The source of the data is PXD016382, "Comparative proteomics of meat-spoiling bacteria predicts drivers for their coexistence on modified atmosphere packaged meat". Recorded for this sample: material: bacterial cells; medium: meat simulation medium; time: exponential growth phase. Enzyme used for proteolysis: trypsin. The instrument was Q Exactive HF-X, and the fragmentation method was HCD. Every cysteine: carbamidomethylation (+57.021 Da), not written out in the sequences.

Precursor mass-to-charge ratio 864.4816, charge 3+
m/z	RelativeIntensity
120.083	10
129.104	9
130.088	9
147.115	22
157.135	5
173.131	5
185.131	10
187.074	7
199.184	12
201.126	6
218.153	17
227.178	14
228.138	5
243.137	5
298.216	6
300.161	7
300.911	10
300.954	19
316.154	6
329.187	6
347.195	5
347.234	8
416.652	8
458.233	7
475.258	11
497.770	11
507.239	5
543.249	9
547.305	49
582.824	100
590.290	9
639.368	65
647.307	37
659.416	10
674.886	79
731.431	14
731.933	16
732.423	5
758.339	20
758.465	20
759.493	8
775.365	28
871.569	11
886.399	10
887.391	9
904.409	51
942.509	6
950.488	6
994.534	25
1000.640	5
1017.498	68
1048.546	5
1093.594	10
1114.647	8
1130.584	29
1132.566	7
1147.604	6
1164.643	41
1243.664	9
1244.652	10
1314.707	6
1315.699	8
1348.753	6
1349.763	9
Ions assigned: 147.115 = y1; 218.153 = y2; 347.195 = y3; 475.258 = y4; 590.290 = y5; 647.307 = y6; 775.365 = y7; 904.409 = y8; 1017.498 = y9; 1130.584 = y10; 1243.664 = y11; 1314.707 = y12; 994.534 = b9; 1093.594 = b10; 1164.643 = b11; 1348.753 = b13; 129.104 = y1-H2O; 130.088 = y1-NH3; 201.126 = y2-NH3; 329.187 = y3-H2O; 458.233 = y4-NH3; 758.339 = y7-NH3; 886.399 = y8-H2O; 887.391 = y8-NH3; 1147.604 = b11-NH3; 157.135 = AL-CO internal; 185.131 = AL internal; 199.184 = LL-CO internal; 227.178 = LL internal; 228.138 = LN internal; 243.137 = IE internal; 298.216 = LAL internal; 300.161 = EVA internal; 1315.699 = y12 isotope; 1349.763 = b13 isotope
Match: VPLLNAQEEVALALLIEQGDQEAK (99%)
Modified residues: none; Error: +14.5 ppm; Explained intensity: 51%